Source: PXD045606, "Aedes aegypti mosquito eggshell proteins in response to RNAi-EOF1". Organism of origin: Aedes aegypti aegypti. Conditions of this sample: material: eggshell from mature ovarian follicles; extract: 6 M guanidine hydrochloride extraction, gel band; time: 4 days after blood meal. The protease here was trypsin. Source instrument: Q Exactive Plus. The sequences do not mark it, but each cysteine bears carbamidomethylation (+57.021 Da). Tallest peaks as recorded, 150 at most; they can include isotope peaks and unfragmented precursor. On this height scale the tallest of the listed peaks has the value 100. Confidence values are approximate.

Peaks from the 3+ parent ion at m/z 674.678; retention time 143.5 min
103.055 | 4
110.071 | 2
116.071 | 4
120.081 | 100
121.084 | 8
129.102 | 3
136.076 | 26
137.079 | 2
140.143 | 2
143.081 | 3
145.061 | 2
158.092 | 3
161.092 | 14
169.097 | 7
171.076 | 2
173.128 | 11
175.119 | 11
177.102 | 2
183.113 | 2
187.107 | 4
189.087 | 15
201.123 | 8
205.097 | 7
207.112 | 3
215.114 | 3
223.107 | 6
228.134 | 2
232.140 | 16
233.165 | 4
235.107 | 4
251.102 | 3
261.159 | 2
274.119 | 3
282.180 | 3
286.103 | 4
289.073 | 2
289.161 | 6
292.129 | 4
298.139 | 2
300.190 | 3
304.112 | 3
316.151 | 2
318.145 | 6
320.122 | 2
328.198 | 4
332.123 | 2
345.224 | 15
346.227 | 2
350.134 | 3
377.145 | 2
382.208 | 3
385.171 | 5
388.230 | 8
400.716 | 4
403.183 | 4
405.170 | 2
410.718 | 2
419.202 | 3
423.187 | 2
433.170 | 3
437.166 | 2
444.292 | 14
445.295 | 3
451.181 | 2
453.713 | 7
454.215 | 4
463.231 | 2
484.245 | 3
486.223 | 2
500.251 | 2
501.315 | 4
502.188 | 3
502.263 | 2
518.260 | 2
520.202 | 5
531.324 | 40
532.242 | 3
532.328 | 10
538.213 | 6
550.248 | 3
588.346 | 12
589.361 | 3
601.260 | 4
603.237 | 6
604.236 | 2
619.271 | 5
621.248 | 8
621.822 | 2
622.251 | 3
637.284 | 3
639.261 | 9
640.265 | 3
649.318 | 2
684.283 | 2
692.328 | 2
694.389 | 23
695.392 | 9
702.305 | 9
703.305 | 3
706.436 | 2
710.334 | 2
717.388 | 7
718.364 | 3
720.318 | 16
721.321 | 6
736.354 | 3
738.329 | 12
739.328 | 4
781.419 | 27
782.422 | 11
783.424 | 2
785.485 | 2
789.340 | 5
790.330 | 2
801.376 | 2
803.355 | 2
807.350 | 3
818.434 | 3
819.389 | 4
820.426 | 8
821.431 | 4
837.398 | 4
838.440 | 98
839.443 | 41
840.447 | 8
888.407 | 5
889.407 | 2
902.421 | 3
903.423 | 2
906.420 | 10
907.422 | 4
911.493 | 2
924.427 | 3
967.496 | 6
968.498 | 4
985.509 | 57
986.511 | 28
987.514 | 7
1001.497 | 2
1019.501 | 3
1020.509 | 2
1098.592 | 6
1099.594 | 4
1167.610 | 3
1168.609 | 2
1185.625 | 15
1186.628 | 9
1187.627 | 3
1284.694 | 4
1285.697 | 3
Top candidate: TSFSDTVVSLFGSYSVLGR (99%)
Mods: none; Elemental formula: C91H140N22O30; Calculated mass: 2021.0106 Da; Matched intensity: 82%; Bonds covered: 16 of 18
What each peak is: y1 = 175.119, y2 = 232.140, y3 = 345.224, y4 = 444.292, y5 = 531.324, y6 = 694.389, y7 = 781.419, y8 = 838.440, y9 = 985.509, y10 = 1098.592, y11 = 1185.625, y12 = 1284.694, b2 = 189.087, b4 = 423.187, b5 = 538.213, b6 = 639.261, b7 = 738.329, b8 = 837.398, b9 = 924.427, y1-17 = 158.092, y2-17 = 215.114, y3-17 = 328.198, y7-18^2 = 382.208, y8-18 = 820.426, y8-18^2 = 410.718, y9-18 = 967.496, y11-18 = 1167.610, b2-18 = 171.076, b3-18 = 318.145, b5-18 = 520.202, b6-18 = 621.248, b7-18 = 720.318, b8-18 = 819.389, b9-18 = 906.420, b10-18 = 1019.501, a2 = 161.092, a7 = 710.334, internal GS = 145.061, internal VS-18 = 169.097, internal TV-28 = 173.128, internal FG-28 = 177.102, internal TV-18 = 183.113, internal VS = 187.107, internal TV = 201.123, internal FG = 205.097, internal SF-28 = 207.112, internal SY-28 = 223.107, internal LF-28 = 233.165, internal SF = 235.107, internal SY = 251.102, internal LF = 261.159, internal FGS-18 = 274.119, internal TVV-18 = 282.180, internal SDT-18 = 286.103, internal FGS = 292.129, internal DTV-18 = 298.139, internal TVV = 300.190, internal SDT = 304.112, internal DTV = 316.151, internal FSD-18 = 332.123, internal FSD = 350.134, internal SDTV = 403.183, internal SFSD = 437.166, internal FSDT = 451.181, immonium F = 120.081, immonium Y = 136.076, immonium F isotope = 121.084, immonium Y isotope = 137.079, y3 isotope = 346.227, y4 isotope = 445.295, y5 isotope = 532.328, b6-18 isotope = 622.251, b6 isotope = 640.265, y6 isotope = 695.392, b7-18 isotope = 721.321, b7 isotope = 739.328, y7 isotope = 782.422, y7 2nd isotope = 783.424, y8-18 isotope = 821.431, y8 isotope = 839.443, y8 2nd isotope = 840.447, b9-18 isotope = 907.422, y9-18 isotope = 968.498, y9 isotope = 986.511, y9 2nd isotope = 987.514, b10-18 isotope = 1020.509, y10 isotope = 1099.594, y11-18 isotope = 1168.609, y11 isotope = 1186.628, y11 2nd isotope = 1187.627, y12 isotope = 1285.697